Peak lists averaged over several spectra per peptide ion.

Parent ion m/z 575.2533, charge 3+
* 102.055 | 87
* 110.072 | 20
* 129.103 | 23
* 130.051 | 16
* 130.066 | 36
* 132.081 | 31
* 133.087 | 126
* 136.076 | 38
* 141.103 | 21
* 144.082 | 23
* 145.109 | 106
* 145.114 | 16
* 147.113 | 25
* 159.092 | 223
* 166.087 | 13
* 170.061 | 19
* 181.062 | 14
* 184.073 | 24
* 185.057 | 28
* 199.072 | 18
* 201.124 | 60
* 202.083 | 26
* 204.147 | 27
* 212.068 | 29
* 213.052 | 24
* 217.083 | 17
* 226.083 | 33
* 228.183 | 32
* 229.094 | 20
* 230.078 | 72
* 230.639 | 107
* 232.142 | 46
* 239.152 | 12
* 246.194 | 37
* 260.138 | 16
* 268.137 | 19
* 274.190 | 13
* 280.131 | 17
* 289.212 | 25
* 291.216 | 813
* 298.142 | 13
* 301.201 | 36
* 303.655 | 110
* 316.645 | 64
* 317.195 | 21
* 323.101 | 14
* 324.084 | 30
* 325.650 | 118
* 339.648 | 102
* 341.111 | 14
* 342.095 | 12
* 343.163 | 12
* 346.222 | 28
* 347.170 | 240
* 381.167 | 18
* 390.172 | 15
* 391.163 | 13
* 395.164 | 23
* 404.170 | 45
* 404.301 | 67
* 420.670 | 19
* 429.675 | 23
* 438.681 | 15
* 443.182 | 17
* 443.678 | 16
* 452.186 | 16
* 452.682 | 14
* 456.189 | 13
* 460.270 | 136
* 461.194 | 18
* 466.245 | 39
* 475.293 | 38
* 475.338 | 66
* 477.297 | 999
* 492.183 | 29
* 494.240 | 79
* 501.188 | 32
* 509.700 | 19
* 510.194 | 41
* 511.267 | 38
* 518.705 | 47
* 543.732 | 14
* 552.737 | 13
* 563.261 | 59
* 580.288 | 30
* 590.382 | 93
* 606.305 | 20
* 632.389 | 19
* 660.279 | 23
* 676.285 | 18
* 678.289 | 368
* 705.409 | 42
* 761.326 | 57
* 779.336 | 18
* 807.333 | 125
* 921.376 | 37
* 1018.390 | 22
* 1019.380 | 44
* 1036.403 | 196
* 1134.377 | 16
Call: (itraq4)-SDFS(ph)DENDIWK(itraq4)
Probability correct: 99%
Mods: an iTRAQ 4-plex tag on the N-terminus, phosphorylation on S4 and an iTRAQ 4-plex tag on K11
Stretches of unproven order: S4-N7
Fragment annotation: Imm-E (102.055), whole tag (145.109), Imm-W (159.092), internal-ND-CO (202.083), a1 (204.147), internal-ND (230.078), y2-NH3 2+ (230.639), b1 (232.142), y2 2+ (239.152), y1-NH3 (274.190), y1 (291.216), internal-NDI (343.163), b2 (347.170), y2-NH3 (460.270), a3 (466.245), y2 (477.297), b3 (494.240), b4-H3PO4 (563.261), y3 (590.382), b5-H3PO4 (678.289), y4 (705.409), b6-H3PO4 (807.333), b7-H3PO4 (921.376), b8-H3PO4 (1036.403), b8 (1134.377)

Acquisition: Source organism: Plasmodium falciparum. Fragmentation | HCD.